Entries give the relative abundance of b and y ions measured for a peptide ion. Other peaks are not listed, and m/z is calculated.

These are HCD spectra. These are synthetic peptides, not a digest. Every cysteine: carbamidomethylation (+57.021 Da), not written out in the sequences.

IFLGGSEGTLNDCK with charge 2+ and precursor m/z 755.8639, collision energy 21
625.7877:999 y12^2+
261.1598:826 b2
1137.4841:774 y11
1250.5681:513 y12
807.3665:304 y7
699.3219:265 y13^2+
374.2438:247 b3
1080.4626:232 y10
307.1435:147 y2
536.2133:138 y4
936.4091:138 y8
1023.4412:131 y9
704.3614:96 b7
422.1704:84 y3
649.2974:82 y5
1204.5845:79 b12
431.2653:77 b4
750.3451:58 y6
488.2867:53 b5
975.5146:47 b10
147.1128:43 y1
862.4305:41 b9
575.3188:41 b6
569.2457:34 y11^2+
1089.5575:32 b11
761.3828:25 b8
1364.6151:20 b13
1397.6366:18 y13
540.7349:17 y10^2+

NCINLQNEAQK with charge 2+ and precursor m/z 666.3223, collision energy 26
944.4796:999 y8
275.0808:850 b2
1057.5636:676 y9
388.1649:346 b3
717.3526:328 y6
830.4366:256 y7
589.2940:219 y5
147.1128:146 y1
346.2085:114 y3
502.2079:112 b4
615.2919:92 b5
609.3008:91 y10^2+
475.2511:63 y4
275.1714:47 y2

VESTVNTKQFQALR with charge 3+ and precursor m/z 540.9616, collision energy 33
696.8834:999 y12^2+
762.4257:539 y6
229.1183:455 b2
761.4046:357 y13^2+
634.3671:334 y5
553.3093:305 y9^2+
1105.6113:243 y9
602.8435:235 y10^2+
890.5207:220 y7
175.1190:177 y1
653.3673:160 y11^2+
991.5684:160 y8
487.2987:148 y4
359.2401:128 y3
496.2878:100 y8^2+
445.7640:67 y7^2+
288.2030:59 y2
1204.6797:38 y10
316.1503:28 b3
417.1980:15 b4
987.5106:6 b9

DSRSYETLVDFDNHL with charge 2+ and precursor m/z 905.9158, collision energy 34
269.1608:999 y2
1166.5323:742 b10
1051.5055:394 b9
952.4371:327 b8
1428.6278:277 b12
383.2037:249 y3
760.3260:217 y6
738.3053:208 b6
848.4023:161 y14^2+
359.1674:142 b3
839.3530:140 b7
645.2991:114 y5
132.1019:112 y1
1542.6707:103 b13
498.2307:94 y4
859.3945:91 y7

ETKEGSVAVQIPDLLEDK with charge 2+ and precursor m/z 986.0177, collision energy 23
829.4302:999 y7
1142.6052:476 b11
1240.6783:397 y11
1070.5729:362 y9
942.5142:335 y8
870.9725:322 y16^2+
921.4964:262 y17^2+
617.3505:239 y5
1169.6412:229 y10
901.4625:225 b9
1029.5211:174 b10
731.3570:165 b7
912.9649:159 b17^2+
262.1397:147 y2
802.3941:114 b8
1354.6849:113 b13
391.1823:104 y3
488.2351:99 b4
359.1925:58 b3
1467.7689:55 b14
147.1128:53 y1
1339.7467:53 y12
1483.8003:49 y14
732.3774:45 y6
504.2664:44 y4

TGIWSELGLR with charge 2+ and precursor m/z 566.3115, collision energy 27
860.4625:999 y7
674.3832:686 y6
272.1605:220 b3
587.3511:172 y5
345.2245:123 y3
458.2398:113 b4
458.3085:108 y4
430.7349:107 y7^2+
159.0764:73 b2
487.2769:69 y8^2+
973.5466:37 y8
175.1190:36 y1
1030.5680:28 y9
545.2719:28 b5
288.2030:22 y2
787.3985:14 b7
844.4199:9 b8

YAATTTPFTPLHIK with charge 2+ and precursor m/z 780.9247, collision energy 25
952.5615:999 y8
1053.6091:273 y9
1154.6569:215 y10
235.1077:164 b2
607.3926:139 y5
663.8745:131 y12^2+
306.1448:112 b3
1255.7045:110 y11
407.1925:93 b4
476.7844:71 y8^2+
628.3559:63 y11^2+
1326.7416:62 y12
609.2878:50 b6
508.2402:39 b5
397.2558:37 y3
708.4403:36 y6
260.1969:34 y2
699.3930:31 y13^2+
527.3082:30 y9^2+
147.1128:27 y1
855.5087:26 y7
1301.6525:23 b12
1414.7366:17 b13
577.8320:16 y10^2+
954.4567:7 b9
1397.7787:5 y13
651.3299:5 b12^2+
510.3398:4 y4
853.4091:3 b8
1164.5935:3 b11

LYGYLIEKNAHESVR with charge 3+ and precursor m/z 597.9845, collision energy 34
758.3994:999 y13^2+
175.1190:959 y1
812.4009:606 y7
334.1761:508 b3
535.2729:471 y9^2+
1069.5385:421 y9
839.9310:375 y14^2+
698.3580:374 y6
591.8149:335 y10^2+
940.4959:329 y8
627.3209:212 y5
277.1547:210 b2
490.2620:203 y4
1182.6226:198 y10
470.7516:187 y8^2+
361.2194:176 y3
729.8886:139 y12^2+
497.2395:102 b4

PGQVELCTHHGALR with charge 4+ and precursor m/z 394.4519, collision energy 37
283.1401:999 b3
553.3205:865 y5
416.2616:675 y4
175.1190:336 y1
382.2085:265 b4
277.1639:244 y5^2+
690.3794:226 y6
155.0815:199 b2
476.2325:196 y8^2+
345.6934:189 y6^2+
791.4271:120 y7
511.2511:83 b5
396.2172:81 y7^2+
288.2030:77 y2
359.2401:42 y3
532.7745:38 y9^2+
951.4578:30 y8

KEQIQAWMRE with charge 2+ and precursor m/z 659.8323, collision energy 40
820.3770:999 y6
1061.5197:891 y8
1190.5623:727 y9
692.3185:697 y5
933.4611:694 y7
621.2814:432 y4
435.2020:270 y3
386.2034:228 b3
304.1616:209 y2
148.0604:148 y1
499.2875:64 b4
698.3832:51 b6

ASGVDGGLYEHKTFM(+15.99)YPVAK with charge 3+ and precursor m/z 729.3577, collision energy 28
936.4535:999 y16^2+
878.9400:422 y15^2+
1014.4984:340 y18^2+
159.0764:191 b2
765.3765:141 y12^2+
414.2711:125 y4
315.1663:119 b4
216.0979:117 b3
850.4293:112 y14^2+
985.9877:101 y17^2+
619.3235:90 y10^2+
972.4859:72 y8
1058.0144:67 y19^2+
430.1932:62 b5
218.1499:62 y2
658.3175:54 b13^2+
147.1128:52 y1
724.3698:49 y6
821.9185:42 y13^2+
683.8448:31 y11^2+
1237.6398:29 y10
1100.5809:28 y9
871.4382:27 y7
577.3344:26 y5
544.2361:16 b7
984.9617:15 b18^2+
1020.4802:15 b19^2+